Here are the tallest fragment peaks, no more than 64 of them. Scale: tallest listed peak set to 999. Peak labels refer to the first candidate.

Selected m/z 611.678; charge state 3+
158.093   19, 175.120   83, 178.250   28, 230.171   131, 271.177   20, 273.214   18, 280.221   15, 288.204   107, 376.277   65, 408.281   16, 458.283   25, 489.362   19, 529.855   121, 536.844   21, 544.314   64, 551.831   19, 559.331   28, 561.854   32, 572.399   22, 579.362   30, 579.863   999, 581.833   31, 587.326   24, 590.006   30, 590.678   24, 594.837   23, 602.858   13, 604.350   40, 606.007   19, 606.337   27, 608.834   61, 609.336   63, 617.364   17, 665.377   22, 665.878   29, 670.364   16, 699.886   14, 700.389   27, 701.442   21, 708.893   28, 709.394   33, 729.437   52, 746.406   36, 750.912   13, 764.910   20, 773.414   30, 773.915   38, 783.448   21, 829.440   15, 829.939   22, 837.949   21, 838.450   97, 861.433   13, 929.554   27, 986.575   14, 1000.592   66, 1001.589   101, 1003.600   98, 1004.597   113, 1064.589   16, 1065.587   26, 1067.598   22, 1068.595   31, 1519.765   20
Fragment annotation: {"230.171": "whole tag", "288.204": "y2", "175.120": "y1", "544.314": "b5²⁺", "609.336": "b6²⁺+i", "608.834": "b6²⁺", "773.915": "b9²⁺+i", "746.406": "y6", "709.394": "b8²⁺+i", "773.414": "b9²⁺", "665.878": "b7²⁺+i", "708.893": "b8²⁺", "606.337": "prec-NH3³⁺+i", "665.377": "b7²⁺", "271.177": "y2-NH3", "158.093": "y1-NH3", "606.007": "prec-NH3³⁺", "617.364": "y5", "699.886": "b8-H2O²⁺", "861.433": "y7"}
Top candidate: [+229.1629]-K[+229.1629]QQEDEISEIR (very high, 99%)
Intensity explained: 26% | Bond coverage: 7 of 10 | Organism: Desulfitobacterium hafniense

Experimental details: The sample material stems from Desulfitobacterium hafniense DCB-2. Experimental condition: strain: DCB-2; material: cells; extract: OFF-Gel peptide fraction; fraction: 02. Digestion was done with trypsin. Spectra were recorded on Orbitrap Fusion Lumos using HCD fragmentation.